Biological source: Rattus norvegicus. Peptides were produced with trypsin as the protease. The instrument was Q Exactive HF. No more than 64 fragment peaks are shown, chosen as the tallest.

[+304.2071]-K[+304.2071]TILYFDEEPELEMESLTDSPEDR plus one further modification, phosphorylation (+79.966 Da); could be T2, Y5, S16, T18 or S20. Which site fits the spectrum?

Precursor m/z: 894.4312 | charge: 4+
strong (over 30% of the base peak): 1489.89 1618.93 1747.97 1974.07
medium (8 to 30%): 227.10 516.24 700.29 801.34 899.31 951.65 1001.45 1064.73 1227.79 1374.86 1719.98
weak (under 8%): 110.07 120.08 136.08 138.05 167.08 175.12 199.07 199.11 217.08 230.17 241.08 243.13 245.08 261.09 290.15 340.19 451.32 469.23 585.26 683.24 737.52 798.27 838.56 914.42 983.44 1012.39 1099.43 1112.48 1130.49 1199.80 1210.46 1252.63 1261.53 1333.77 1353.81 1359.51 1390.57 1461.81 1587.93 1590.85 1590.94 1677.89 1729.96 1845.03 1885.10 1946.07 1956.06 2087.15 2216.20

Fits S20, not T18: y5 at 683.24 and y6 at 798.27. A fit to y5 at 683.24, y6 at 798.27 and y7 at 899.31 is obtained with S20 and not with S16. When tested against b7 at 1489.89, b8 at 1618.93 and b9 at 1747.97, the placement at S20 holds and the placement at Y5 does not. Position of the modification: S20. Written out: [+304.2071]-K[+304.2071]TILYFDEEPELEMESLTDS[+79.9663]PEDR.

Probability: 0.99
Fragment annotation: 120.08 Imm-F | 136.08 Imm-Y | 175.12 y1 | 199.07 internal ES-H2O | 199.11 internal EP-CO | 217.08 internal ES | 227.10 internal EP | 243.13 internal EL | 245.08 internal DE | 261.09 internal EM | 290.15 y2 | 340.19 internal PEL | 469.23 internal EPEL | 516.24 y4 | 585.26 y5-H3PO4 | 683.24 y5 | 700.29 y6-H3PO4 | 737.52 b1 | 798.27 y6 | 838.56 b2 | 899.31 y7 | 914.42 y8-H3PO4 | 951.65 b3 | 1001.45 y9-H3PO4 | 1012.39 y8 | 1064.73 b4 | 1099.43 y9 | 1130.49 y10-H3PO4 | 1199.80 a5 | 1210.46 y10-H2O | 1227.79 b5 | 1261.53 y11-H3PO4 | 1359.51 y11 | 1374.86 b6 | 1390.57 y12-H3PO4 | 1489.89 b7 | 1590.94 a8 | 1618.93 b8 | 1719.98 a9 | 1729.96 b9-H2O | 1747.97 b9 | 1845.03 b10 | 1946.07 a11 | 1956.06 b11-H2O | 1974.07 b11 | 2087.15 b12 | 2216.20 b13